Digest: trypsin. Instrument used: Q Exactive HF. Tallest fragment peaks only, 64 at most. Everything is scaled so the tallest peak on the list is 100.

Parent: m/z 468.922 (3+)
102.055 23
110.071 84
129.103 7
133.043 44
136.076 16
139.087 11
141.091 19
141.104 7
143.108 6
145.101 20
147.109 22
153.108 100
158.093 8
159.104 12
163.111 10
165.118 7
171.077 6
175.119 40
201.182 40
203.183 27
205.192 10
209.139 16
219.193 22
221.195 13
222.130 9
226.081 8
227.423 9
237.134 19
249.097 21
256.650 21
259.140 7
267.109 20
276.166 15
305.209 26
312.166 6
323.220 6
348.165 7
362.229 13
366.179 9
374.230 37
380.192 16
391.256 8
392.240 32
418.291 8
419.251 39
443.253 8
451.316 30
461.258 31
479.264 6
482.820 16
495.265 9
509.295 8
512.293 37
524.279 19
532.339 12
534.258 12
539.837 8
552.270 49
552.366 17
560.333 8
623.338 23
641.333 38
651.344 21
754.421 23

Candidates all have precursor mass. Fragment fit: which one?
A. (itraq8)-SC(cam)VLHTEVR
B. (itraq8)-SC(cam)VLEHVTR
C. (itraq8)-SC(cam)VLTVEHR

B fits best. The counts of b and y ions that match are 6 for A, 9 for B and 6 for C.

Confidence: 0.99
Fragment assignments: 110.071 is immonium H | 552.270 is b2 | 133.043 is immonium C(cam) | 175.119 is y1 | 641.333 is y5 | 512.293 is y4 | 392.240 is b1 | 623.338 is a3 | 102.055 is immonium E | 754.421 is y6 | 256.650 is y4^2 | 651.344 is b3 | 524.279 is a2 | 380.192 is int. LEH | 276.166 is y2 | 534.258 is b2-18 | 366.179 is int. EHV | 495.265 is y4-17 | 158.093 is y1-17 | 259.140 is y2-17 | 348.165 is int. EHV-18 | 312.166 is y5-18^2 | 479.264 is int. VLEH